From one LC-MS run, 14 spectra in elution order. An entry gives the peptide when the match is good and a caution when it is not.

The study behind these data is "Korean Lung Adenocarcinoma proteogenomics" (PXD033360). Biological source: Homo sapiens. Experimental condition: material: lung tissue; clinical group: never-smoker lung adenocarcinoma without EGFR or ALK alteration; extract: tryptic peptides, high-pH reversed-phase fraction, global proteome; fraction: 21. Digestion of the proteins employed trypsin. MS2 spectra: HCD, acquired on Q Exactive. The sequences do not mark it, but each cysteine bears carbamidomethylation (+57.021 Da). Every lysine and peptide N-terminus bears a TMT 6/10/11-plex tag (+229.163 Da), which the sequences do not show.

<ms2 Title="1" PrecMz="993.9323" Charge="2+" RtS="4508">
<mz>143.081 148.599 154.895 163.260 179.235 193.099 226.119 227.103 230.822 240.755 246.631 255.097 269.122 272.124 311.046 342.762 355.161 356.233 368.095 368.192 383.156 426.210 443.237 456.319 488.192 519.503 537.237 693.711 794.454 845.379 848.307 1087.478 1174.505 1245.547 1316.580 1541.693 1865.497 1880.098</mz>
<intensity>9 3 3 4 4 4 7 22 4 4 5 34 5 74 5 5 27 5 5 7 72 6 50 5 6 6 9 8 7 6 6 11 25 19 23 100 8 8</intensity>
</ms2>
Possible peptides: none found

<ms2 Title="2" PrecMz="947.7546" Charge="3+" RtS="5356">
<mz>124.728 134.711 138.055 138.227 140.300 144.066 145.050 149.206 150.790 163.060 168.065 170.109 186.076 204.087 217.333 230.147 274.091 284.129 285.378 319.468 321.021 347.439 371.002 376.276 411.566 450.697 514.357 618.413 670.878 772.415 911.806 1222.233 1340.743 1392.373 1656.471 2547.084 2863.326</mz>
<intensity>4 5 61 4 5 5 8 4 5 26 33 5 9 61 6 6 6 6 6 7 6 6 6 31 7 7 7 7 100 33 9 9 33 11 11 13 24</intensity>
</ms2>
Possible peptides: no reliable match

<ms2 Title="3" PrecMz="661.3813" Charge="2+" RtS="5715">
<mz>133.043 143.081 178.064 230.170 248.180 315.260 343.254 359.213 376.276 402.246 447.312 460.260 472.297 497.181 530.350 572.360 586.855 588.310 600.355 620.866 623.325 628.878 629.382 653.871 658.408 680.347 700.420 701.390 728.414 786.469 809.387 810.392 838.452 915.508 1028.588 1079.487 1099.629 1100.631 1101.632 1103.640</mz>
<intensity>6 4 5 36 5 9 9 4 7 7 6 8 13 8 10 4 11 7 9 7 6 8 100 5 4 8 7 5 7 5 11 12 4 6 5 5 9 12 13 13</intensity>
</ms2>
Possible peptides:
* LEQQM[+15.9949]AK (prob. 85%)
* something else (prob. 15%)
Peak labels: {"230.170": "tag ion", "315.260": "a1+", "343.254": "b1+", "376.276": "y1+", "447.312": "y2+", "472.297": "b2+", "530.350": "y3-CH4SO+", "572.360": "a3+", "600.355": "b3+", "629.382": "p-CH4SO++", "658.408": "y4-CH4SO+", "700.420": "a4+", "728.414": "b4+", "786.469": "y5-CH4SO+", "915.508": "y6-CH4SO+"}

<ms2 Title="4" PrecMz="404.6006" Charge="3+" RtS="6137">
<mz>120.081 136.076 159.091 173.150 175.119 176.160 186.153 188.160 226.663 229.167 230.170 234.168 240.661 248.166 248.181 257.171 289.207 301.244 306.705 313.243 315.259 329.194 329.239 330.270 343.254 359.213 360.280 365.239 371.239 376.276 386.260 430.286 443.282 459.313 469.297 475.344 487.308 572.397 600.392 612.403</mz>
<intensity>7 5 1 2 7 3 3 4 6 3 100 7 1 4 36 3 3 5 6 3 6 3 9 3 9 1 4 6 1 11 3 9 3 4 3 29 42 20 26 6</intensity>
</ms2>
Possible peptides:
* VATVHVK (prob. 30%)
* something else (prob. 70%)
Peak labels: {"230.170": "tag ion", "301.244": "a1+", "306.705": "y3++", "329.239": "b1+", "376.276": "y1+", "475.344": "y2+", "572.397": "a4+", "600.392": "b4+", "612.403": "y3+"}

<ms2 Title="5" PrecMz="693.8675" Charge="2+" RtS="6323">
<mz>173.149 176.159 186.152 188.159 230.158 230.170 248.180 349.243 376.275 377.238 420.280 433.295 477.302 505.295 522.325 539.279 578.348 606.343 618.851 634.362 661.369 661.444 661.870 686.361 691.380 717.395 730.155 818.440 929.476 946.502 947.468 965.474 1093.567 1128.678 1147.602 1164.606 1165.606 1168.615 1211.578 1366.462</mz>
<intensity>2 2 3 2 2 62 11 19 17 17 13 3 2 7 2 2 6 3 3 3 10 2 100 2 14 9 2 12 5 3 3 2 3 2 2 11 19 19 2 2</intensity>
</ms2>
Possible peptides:
* FQTM[+15.9949]EEK (prob. 60%)
* something else (prob. 40%)
Peak labels: {"230.170": "tag ion", "349.243": "a1+", "376.275": "y1+", "377.238": "b1+", "477.302": "a2+", "505.295": "b2+", "578.348": "a3+", "606.343": "b3+", "634.362": "y3+", "661.870": "p-CH4SO++", "717.395": "y4-CH4SO+", "818.440": "y5-CH4SO+", "946.502": "y6-CH4SO+", "947.468": "b6-CH4SO+"}

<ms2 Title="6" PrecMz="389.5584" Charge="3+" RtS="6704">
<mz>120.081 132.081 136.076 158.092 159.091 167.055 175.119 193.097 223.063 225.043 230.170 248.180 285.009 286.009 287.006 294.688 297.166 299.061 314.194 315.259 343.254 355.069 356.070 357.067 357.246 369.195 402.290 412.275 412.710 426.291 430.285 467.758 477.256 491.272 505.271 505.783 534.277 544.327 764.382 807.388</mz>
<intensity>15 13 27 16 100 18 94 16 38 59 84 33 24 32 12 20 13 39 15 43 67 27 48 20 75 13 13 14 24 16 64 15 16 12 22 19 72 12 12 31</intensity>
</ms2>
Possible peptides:
* LSWGYRR (prob. 60%)
* something else (prob. 40%)
Peak labels: {"136.076": "Y immonium", "158.092": "y1-NH3+", "159.091": "W immonium", "175.119": "y1+", "230.170": "tag ion", "314.194": "y2-NH3+", "315.259": "a1+", "343.254": "b1+", "369.195": "y5++", "402.290": "a2+", "412.275": "b2-H2O+", "412.710": "y6++", "430.285": "b2+", "477.256": "y3-NH3+", "534.277": "y4-NH3+", "807.388": "y6-NH3+"}

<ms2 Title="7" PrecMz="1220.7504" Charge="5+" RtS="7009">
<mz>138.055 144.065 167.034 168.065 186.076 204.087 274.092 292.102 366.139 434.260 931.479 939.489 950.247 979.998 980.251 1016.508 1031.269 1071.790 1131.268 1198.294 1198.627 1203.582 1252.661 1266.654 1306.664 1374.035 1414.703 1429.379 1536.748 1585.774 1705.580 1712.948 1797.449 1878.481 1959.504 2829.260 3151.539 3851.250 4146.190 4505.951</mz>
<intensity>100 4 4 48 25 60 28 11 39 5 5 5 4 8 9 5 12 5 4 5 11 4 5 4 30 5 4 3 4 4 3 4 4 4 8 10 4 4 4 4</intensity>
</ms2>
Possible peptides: no confident match

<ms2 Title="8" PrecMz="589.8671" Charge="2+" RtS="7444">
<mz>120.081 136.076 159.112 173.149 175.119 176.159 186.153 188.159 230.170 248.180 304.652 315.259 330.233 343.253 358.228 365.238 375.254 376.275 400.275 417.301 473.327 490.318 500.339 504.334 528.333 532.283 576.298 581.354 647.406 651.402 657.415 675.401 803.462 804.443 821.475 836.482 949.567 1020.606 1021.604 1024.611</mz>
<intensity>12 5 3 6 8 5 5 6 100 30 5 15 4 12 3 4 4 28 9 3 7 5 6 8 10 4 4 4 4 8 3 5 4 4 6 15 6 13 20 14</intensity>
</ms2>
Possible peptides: unidentified

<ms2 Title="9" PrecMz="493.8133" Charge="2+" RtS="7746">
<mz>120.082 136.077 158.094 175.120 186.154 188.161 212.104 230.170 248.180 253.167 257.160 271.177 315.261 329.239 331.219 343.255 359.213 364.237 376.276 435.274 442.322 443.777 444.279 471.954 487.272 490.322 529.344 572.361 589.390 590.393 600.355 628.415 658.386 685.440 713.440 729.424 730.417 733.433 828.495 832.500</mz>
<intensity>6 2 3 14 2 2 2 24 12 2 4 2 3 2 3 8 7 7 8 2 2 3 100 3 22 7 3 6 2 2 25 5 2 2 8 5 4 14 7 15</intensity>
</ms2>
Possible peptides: unassigned

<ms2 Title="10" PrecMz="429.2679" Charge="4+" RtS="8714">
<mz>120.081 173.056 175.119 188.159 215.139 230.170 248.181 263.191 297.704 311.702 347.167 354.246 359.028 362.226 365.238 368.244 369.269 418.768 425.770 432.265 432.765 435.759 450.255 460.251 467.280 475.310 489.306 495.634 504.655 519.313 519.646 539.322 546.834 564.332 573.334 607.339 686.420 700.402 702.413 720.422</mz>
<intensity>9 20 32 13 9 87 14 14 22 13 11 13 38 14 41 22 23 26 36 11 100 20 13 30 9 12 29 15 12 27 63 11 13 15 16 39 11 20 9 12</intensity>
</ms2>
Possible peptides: unidentified

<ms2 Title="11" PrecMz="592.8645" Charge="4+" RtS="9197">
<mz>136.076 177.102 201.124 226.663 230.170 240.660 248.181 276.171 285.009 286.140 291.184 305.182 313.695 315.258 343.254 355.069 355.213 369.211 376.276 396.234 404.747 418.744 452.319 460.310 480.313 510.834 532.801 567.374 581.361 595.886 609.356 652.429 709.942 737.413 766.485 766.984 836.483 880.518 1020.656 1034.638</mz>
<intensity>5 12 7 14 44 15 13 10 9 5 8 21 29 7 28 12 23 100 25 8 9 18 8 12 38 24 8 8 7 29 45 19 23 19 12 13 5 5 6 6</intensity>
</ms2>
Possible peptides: no confident match

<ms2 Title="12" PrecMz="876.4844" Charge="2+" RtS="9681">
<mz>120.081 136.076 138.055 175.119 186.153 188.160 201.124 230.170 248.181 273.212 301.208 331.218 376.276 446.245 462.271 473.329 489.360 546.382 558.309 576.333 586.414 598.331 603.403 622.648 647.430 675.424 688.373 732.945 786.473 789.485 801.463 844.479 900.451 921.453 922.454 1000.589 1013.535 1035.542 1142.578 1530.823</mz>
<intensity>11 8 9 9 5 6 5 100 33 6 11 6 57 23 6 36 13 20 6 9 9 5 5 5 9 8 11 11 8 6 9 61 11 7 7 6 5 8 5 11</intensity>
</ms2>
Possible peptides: no confident match

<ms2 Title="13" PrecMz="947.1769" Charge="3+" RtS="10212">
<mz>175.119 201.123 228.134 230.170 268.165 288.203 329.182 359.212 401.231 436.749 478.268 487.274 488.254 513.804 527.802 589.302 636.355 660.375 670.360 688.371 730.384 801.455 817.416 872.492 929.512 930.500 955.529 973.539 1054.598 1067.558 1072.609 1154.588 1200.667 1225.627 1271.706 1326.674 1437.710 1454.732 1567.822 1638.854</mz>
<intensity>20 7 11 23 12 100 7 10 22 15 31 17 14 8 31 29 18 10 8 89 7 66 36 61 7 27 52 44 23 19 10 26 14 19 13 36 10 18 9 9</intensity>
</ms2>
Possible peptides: unidentified

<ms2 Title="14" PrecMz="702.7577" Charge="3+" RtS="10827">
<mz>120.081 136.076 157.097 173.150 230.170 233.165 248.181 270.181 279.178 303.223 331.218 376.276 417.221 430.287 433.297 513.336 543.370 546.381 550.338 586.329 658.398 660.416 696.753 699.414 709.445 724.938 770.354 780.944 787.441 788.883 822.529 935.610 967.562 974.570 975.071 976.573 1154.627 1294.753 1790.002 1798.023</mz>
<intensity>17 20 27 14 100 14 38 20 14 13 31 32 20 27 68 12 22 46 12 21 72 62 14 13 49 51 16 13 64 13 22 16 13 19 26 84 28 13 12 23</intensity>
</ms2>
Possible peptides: no reliable match